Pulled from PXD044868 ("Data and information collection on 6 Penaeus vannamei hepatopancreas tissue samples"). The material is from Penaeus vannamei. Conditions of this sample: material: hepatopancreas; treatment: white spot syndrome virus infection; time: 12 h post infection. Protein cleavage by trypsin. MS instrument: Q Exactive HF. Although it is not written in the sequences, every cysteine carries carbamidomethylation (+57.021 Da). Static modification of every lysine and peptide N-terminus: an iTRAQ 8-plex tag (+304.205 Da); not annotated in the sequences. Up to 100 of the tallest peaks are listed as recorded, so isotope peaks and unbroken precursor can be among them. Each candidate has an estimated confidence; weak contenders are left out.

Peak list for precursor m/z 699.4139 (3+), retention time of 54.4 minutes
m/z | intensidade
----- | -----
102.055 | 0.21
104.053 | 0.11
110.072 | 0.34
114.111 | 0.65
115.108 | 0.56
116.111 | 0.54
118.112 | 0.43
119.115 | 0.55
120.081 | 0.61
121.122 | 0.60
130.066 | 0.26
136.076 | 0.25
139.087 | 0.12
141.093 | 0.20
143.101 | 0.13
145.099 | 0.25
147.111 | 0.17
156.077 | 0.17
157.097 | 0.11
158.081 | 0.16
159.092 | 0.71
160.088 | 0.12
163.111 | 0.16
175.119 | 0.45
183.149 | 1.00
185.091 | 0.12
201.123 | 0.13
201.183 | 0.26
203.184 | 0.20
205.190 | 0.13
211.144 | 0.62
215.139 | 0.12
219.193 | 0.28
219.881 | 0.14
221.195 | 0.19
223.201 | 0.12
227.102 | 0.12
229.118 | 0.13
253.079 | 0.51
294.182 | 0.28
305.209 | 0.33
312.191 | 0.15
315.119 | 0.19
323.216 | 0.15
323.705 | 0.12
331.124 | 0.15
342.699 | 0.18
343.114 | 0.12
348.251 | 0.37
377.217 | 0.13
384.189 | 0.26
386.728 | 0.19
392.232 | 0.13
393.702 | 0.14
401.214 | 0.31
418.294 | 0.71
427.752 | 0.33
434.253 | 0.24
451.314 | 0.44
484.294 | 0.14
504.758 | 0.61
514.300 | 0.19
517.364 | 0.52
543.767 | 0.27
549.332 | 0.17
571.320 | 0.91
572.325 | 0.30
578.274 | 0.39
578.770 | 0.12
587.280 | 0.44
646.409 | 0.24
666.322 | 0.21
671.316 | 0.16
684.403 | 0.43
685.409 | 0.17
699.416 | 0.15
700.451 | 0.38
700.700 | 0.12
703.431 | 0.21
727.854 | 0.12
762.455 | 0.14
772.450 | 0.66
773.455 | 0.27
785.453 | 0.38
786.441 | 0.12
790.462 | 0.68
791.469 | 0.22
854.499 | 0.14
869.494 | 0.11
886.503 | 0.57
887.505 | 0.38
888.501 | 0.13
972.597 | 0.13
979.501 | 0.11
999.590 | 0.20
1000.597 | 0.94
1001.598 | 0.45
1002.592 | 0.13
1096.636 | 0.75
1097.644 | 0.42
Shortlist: {"LVEGSPLPLTTLGLPER": 0.99}
Chemical formula: C88[13C]7H162N23[15N]O28
Monoisotopic mass: 2095.2196 Da
Error: +0.1 ppm
Intensity explained: 50%
Bond coverage: 14 of 16
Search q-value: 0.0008
Measured neutral mass: 2095.220 Da
Fragment annotation:
175.119 y1
401.214 y3
514.300 y4
571.320 y5
684.403 y6
785.453 y7
886.503 y8
999.590 y9
1096.636 y10
418.294 b1
517.364 b2
646.409 b3
703.431 b4
790.462 b5
1000.597 b7
384.189 y3-NH3
772.450 b5-H2O
869.494 b6-H2O
972.597 a7
699.416 parent^3+
294.182 PLT-H2O internal
312.191 PLT internal
102.055 imm. E
114.111 reporter
115.108 reporter
116.111 reporter
118.112 reporter
119.115 reporter
121.122 reporter
572.325 y5 iso1
685.409 y6 iso1
773.455 b5-H2O iso1
791.469 b5 iso1
887.505 y8 iso1
888.501 y8 iso2
1001.598 b7 iso1
1097.644 y10 iso1